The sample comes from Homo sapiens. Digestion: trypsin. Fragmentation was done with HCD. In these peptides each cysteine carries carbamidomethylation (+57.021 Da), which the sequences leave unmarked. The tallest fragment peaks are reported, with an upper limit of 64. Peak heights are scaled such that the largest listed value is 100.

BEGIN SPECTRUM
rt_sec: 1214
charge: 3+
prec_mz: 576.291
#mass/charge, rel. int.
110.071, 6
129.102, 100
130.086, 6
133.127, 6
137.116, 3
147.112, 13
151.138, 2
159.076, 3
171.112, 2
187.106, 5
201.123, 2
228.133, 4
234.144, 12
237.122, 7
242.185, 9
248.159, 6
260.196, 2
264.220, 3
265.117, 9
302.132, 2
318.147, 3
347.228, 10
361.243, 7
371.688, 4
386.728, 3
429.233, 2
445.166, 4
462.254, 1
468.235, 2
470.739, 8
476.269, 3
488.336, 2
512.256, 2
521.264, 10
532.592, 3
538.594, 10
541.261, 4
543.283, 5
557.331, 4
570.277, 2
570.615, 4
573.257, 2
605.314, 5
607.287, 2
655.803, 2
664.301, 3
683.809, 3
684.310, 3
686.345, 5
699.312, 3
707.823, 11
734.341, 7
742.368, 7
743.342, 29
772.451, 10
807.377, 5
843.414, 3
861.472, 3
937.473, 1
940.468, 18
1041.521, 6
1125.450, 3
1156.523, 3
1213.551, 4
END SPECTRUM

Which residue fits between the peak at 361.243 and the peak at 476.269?
The gap equals 115.026 and corresponds to aspartate (D), which has a residue mass of 115.027.

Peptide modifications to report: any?
Negative.

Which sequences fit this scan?
LKASNGDTPTHEDLTK [firm, 99%]

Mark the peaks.
- immonium H, 110.071
- y1-H2O, 129.102
- y1-NH3, 130.086
- y1, 147.112
- internal AS, 159.076
- b2, 242.185
- y2, 248.159
- y3, 361.243
- y6^2, 371.688
- y8^2, 470.739
- y4, 476.269
- y9-H2O^2, 512.256
- y9^2, 521.264
- y15^3, 538.594
- parent-H2O^3, 570.277
- parent-NH3^3, 570.615
- y5, 605.314
- y11^2, 607.287
- y12-NH3^2, 655.803
- y12^2, 664.301
- b13^2, 683.809
- b13^2 13C, 684.310
- b7, 686.345
- y13-NH3^2, 699.312
- y13^2, 707.823
- y14-H2O^2, 734.341
- y6, 742.368
- y14^2, 743.342
- y15^2, 807.377
- y7, 843.414
- y8, 940.468
- y9, 1041.521
- y11, 1213.551